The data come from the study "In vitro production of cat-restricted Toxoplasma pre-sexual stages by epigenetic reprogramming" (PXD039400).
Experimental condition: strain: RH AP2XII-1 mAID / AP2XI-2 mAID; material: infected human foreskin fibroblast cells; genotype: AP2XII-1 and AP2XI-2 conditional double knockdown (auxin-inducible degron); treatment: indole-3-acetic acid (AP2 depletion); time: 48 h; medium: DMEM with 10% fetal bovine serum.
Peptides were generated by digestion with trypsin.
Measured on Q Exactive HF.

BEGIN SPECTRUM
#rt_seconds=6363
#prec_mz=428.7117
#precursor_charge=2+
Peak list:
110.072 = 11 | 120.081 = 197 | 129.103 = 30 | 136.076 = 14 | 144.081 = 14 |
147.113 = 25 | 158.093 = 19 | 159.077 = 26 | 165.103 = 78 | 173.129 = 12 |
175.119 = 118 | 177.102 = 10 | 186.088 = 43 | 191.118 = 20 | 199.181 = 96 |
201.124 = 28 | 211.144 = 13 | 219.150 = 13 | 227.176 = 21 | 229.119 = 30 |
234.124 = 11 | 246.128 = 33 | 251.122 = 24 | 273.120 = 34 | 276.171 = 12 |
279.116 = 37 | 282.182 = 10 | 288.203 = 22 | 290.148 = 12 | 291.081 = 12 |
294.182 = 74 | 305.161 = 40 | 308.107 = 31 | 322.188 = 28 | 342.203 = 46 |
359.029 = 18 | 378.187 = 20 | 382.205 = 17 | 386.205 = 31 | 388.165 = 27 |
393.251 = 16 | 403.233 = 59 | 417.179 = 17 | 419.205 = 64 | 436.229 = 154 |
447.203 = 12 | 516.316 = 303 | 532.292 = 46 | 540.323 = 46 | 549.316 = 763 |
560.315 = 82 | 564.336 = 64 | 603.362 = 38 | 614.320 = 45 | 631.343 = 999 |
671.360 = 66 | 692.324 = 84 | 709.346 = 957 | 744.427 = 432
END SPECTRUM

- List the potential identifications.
  FC[+57.0215]FGGLR
Assignment confidence: fairly high

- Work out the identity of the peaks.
  709.35 -> y6+, 549.32 -> y5+, 120.08 -> immonium F, 175.12 -> y1+, 692.32 -> y6-NH3+, 532.29 -> y5-NH3+, 308.11 -> b2+, 288.20 -> y2+, 158.09 -> y1-NH3+

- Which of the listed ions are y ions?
  y1, y2, y5 and y6.